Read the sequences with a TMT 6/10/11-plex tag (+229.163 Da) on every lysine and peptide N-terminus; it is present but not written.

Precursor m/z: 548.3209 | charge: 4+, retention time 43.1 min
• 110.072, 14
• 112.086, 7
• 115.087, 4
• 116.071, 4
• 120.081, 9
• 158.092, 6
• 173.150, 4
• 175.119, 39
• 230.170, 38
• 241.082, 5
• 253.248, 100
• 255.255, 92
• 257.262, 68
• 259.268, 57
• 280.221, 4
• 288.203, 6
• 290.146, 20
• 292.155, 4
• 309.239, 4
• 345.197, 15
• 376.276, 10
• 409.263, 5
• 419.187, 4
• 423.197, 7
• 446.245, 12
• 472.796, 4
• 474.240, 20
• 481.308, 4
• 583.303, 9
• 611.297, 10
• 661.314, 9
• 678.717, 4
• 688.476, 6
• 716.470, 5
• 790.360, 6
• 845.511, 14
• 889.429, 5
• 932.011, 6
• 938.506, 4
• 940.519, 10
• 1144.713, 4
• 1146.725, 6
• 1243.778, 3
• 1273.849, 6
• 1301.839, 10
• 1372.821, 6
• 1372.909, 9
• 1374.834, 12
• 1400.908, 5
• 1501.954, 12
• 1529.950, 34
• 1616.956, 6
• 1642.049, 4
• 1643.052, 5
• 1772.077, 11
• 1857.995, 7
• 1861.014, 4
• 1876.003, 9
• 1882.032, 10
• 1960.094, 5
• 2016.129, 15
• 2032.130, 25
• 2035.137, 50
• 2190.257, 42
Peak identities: 175.12 -> y1 +R, 290.15 -> y2 +D, 419.19 -> y3 +E, 661.31 -> y5 +IE, 790.36 -> y6 +E, 889.43 -> y7 +V, 716.47 -> b2 +KE, 845.51 -> b3 +E, 472.80 -> b4^2 +V, 1301.84 -> b5 +K, 1400.91 -> b6 +V, 1529.95 -> b7 +E, 1772.08 -> b9 +IE, 2016.13 -> b11 +ED, 158.09 -> y1-17, 688.48 -> a2, 1273.85 -> a5, 1372.91 -> a6, 1501.95 -> a7, 2190.26 -> precursor, 112.09 -> R-17 immonium, 230.17 -> whole tag
What it could be:
1) KEEVKVEIEEDR (99%)
Modified residues: only the fixed ones; Molecular formula: C87[13C]12H167N20[15N]3O31; Error: +1.5 ppm; Explained intensity: 32%; Bond coverage: 9 of 11; Measured neutral mass: 2189.254 Da; Residues whose order the peaks leave open: K1-E2, I8-E9

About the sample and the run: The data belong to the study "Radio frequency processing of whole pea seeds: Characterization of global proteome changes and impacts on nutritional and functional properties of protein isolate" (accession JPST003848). Source organism: Lathyrus oleraceus subsp. oleraceus. Digested with trypsin. Tandem mass spectra were obtained on Q Exactive.